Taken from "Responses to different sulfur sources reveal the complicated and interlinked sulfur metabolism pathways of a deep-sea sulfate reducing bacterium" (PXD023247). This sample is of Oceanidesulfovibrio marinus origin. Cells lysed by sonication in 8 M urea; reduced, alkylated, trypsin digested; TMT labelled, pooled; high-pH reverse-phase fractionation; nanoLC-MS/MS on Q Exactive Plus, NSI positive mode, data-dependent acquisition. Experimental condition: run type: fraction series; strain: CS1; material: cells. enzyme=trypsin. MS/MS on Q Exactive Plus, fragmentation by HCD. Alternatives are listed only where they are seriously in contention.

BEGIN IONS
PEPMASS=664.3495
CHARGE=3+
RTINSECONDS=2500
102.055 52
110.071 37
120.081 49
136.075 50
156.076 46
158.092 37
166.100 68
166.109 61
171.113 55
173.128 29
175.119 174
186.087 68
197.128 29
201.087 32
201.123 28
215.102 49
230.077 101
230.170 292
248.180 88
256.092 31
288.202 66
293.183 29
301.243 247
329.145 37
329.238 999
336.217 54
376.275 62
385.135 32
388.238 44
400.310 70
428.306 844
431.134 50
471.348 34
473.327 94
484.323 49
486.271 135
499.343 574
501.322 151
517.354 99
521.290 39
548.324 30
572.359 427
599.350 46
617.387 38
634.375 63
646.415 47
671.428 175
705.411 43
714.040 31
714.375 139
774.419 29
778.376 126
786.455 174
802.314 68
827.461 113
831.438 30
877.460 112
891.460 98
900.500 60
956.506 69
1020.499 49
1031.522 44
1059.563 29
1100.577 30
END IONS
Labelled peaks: 175.12 -> y1, 288.20 -> y2, 548.32 -> y4, 778.38 -> y6, 891.46 -> y7, 1020.50 -> y8, 388.24 -> b2, 501.32 -> b3, 572.36 -> b4, 671.43 -> b5, 786.46 -> b6, 900.50 -> b7, 1100.58 -> b9, 158.09 -> y1-NH3, 484.32 -> y4-CH4SO, 599.35 -> y5-CH4SO, 714.38 -> y6-CH4SO, 827.46 -> y7-CH4SO, 956.51 -> y8-CH4SO, 473.33 -> a3, 329.15 -> internal VDN, 102.06 -> immonium E, 230.17 -> whole tag
Candidate: [+229.1629]-GTIAVDNAELDDM[+15.9949]ILR
Posterior probability: 99%
Other possibilities: none close
Formula: C81[13C]4H144N21[15N]O30S; Calculated mass: 1990.0244 Da; Explained intensity: 35%; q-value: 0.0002; From protein: Glutamate--tRNA ligase (gltX, A0ABX6NET2); Position in protein: 161-176; Organism: Oceanidesulfovibrio marinus; Observed mass: 1990.027 Da; Residues the ladder does not order: G1-T2, M13-I14
Probably mixed in: [+229.1629]-QYLAGDLSLGSNIC[+57.0215]DH (3+), giving 156.08 -> y1, 431.13 -> y3, 521.29 -> b2, 634.38 -> b3, 705.41 -> b4, 802.31 -> y7, 877.46 -> b6